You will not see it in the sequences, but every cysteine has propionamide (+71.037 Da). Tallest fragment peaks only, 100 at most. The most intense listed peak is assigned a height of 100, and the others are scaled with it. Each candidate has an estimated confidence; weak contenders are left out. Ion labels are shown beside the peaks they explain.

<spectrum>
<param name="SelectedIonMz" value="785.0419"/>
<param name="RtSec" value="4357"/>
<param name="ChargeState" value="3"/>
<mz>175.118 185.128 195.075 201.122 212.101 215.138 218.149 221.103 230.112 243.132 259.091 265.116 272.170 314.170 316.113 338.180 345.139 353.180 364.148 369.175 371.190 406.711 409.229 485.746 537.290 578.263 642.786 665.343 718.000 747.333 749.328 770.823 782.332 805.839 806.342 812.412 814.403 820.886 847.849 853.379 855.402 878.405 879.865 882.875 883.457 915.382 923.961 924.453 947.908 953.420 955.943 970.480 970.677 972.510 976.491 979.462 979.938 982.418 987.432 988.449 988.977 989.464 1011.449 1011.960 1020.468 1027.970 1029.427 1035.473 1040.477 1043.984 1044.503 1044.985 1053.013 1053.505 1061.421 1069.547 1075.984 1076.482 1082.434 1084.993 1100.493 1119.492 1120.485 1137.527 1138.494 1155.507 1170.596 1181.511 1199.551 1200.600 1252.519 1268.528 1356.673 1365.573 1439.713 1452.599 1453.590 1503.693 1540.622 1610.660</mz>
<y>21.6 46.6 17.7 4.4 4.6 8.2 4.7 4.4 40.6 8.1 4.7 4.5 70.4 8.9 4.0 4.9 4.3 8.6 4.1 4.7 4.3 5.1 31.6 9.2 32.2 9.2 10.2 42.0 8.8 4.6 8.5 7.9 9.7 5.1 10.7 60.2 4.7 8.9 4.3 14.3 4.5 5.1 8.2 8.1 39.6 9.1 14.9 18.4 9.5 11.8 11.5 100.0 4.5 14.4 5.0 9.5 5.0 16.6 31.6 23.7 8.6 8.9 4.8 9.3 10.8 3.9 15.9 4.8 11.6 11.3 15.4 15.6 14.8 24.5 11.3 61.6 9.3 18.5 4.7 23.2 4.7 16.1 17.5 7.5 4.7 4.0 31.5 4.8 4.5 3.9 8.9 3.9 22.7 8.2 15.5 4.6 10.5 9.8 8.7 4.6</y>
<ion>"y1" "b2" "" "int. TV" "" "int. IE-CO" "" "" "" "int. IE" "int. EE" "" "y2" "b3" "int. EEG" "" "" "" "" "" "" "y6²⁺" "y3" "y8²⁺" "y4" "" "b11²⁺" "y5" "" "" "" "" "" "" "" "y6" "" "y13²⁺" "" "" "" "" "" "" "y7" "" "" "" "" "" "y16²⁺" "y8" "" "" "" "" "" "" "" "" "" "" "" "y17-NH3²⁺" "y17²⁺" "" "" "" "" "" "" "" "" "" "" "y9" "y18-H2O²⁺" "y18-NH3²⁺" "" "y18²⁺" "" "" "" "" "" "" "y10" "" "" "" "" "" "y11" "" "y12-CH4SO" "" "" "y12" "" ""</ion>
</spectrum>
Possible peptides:
1. AIEEGVNHM[Oxidation]WTVSAFQQHPR | 0.99
Mods: oxidation on M9
Molecular formula: C103H153N31O31S
Intensity explained: 53%
Bond coverage: 16 of 19
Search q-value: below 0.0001
Observed mass: 2352.104 Da
Stretches of unproven order: A1-I2, G5-N7

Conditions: The material is from Homo sapiens. Sample conditions: material: brain tissue, Brodmann area 39; extract: sarkosyl-insoluble fraction; clinical group: corticobasal degeneration. Digest: trypsin. Setup: Q Exactive HF, HCD.